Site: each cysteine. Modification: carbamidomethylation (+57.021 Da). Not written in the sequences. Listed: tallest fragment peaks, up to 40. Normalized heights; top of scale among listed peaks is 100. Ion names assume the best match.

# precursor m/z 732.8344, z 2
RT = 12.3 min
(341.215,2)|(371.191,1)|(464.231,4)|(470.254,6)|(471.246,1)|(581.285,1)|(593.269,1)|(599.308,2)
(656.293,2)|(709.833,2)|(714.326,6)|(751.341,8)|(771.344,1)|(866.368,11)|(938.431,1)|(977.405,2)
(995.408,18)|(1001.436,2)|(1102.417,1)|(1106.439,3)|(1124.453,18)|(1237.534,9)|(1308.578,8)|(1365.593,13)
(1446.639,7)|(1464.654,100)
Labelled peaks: b4 341.215; int. GALE 371.191; y4 464.231; b5 470.254; b6-H2O 581.285; y5 593.269; b7 714.326; y7 751.341; b8 771.344; y8 866.368; y9-H2O 977.405; y9 995.408; b10 1001.436; y10-H2O 1106.439; y10 1124.453; y11 1237.534; y12 1308.578; y13 1365.593; prec 1464.654
Interpretation: VGALEEDGTESTEK 99%
Mods: none
Formula: C59H97N15O28
Monoisotopic mass: 1463.6627 Da
Share of listed intensity explained: 93%
Cleavages seen: 10 of 13
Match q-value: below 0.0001
From protein: Eukaryotic translation initiation factor 5B (PDIGIT_LOCUS7114, A0A9W4UDN3)
Location: 296-309
Taxon: Periconia digitata
Observed mass: 1463.654 Da

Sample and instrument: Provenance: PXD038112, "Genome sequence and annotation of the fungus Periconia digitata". Origin (species): Periconia digitata. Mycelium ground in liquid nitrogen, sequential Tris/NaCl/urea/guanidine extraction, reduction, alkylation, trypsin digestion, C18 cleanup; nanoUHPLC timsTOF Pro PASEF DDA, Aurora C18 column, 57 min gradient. Sample conditions: strain: Y3 (CNCM I-4278); material: mycelium. The enzyme used for digestion was trypsin. Mass spectrometer: timsTOF Pro.